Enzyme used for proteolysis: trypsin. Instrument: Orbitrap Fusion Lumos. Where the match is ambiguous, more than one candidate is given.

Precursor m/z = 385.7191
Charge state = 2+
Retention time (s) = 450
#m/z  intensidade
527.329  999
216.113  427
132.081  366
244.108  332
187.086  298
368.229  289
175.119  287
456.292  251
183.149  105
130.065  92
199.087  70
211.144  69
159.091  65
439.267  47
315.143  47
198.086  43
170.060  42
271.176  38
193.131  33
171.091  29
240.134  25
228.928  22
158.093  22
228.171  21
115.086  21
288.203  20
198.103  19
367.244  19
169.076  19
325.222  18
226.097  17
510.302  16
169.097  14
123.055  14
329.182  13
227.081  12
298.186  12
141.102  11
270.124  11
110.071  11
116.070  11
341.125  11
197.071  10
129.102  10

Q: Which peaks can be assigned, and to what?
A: 175.119 = y1 +R | 288.203 = y2 +I | 456.292 = y4 +AP | 527.329 = y5 +A | 244.108 = b2 +GW | 315.143 = b3 +A | 158.093 = y1-NH3 | 271.176 = y2-NH3 | 367.244 = y3-H2O | 368.229 = y3-NH3 | 439.267 = y4-NH3 | 510.302 = y5-NH3 | 226.097 = b2-H2O | 216.113 = a2 | 141.102 = internal AP-CO | 169.097 = internal AP | 183.149 = internal PI-CO | 211.144 = internal PI | 240.134 = internal AAP | 159.091 = imm(W)

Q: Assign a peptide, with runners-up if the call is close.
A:
1) GWAAPIR [0.95]

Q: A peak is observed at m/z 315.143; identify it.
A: That's b3 at m/z 315.143, in other words the first 3 residues (GWA), charge 1+.